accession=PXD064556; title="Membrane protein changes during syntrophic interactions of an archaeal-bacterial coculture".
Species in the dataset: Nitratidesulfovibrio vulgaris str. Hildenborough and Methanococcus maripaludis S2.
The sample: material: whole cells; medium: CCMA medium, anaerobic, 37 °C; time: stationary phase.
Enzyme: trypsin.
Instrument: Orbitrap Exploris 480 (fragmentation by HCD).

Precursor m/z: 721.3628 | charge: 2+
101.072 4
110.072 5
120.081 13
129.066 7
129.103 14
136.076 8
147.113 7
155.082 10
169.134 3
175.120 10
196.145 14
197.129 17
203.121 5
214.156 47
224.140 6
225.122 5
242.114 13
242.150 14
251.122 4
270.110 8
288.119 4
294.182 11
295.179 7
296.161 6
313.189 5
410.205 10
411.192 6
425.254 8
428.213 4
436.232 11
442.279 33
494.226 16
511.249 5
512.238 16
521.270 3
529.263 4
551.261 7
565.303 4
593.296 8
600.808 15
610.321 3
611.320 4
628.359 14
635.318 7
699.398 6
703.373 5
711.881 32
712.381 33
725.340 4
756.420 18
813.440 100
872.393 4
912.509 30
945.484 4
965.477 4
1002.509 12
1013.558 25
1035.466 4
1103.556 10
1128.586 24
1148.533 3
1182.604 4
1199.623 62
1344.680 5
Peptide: PGSPTGGGNFYIFK
Confidence in the match: secure
Intensity explained: 17%; Bond coverage: 9 of 13; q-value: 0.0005; Protein: ABC transporter, periplasmic substrate-binding protein (DVU_3162, Q725I7); Observed mass: 1440.711 Da; Residues the ladder does not order: P1-G2, G7-F10
Matched peaks:
101.072 4 unknown
110.072 5 unknown
120.081 13 Imm-F
129.066 7 unknown
129.103 14 y1-H2O
136.076 8 Imm-Y
147.113 7 y1
155.082 10 b2
169.134 3 unknown
175.120 10 unknown
196.145 14 unknown
197.129 17 unknown
203.121 5 unknown
214.156 47 unknown
224.140 6 unknown
225.122 5 unknown
242.114 13 b3
242.150 14 unknown
251.122 4 unknown
270.110 8 unknown
288.119 4 unknown
294.182 11 y2
295.179 7 unknown
296.161 6 unknown
313.189 5 unknown
410.205 10 unknown
411.192 6 unknown
425.254 8 unknown
428.213 4 unknown
436.232 11 unknown
442.279 33 unknown
494.226 16 unknown
511.249 5 unknown
512.238 16 unknown
521.270 3 unknown
529.263 4 unknown
551.261 7 unknown
565.303 4 unknown
593.296 8 unknown
600.808 15 y11++
610.321 3 unknown
611.320 4 unknown
628.359 14 unknown
635.318 7 y12-H2O++
699.398 6 unknown
703.373 5 unknown
711.881 32 unknown
712.381 33 unknown
725.340 4 unknown
756.420 18 unknown
813.440 100 unknown
872.393 4 b10
912.509 30 unknown
945.484 4 y8
965.477 4 unknown
1002.509 12 y9
1013.558 25 unknown
1035.466 4 b11
1103.556 10 y10
1128.586 24 unknown
1148.533 3 b12
1182.604 4 y11-H2O
1199.623 62 unknown
1344.680 5 unknown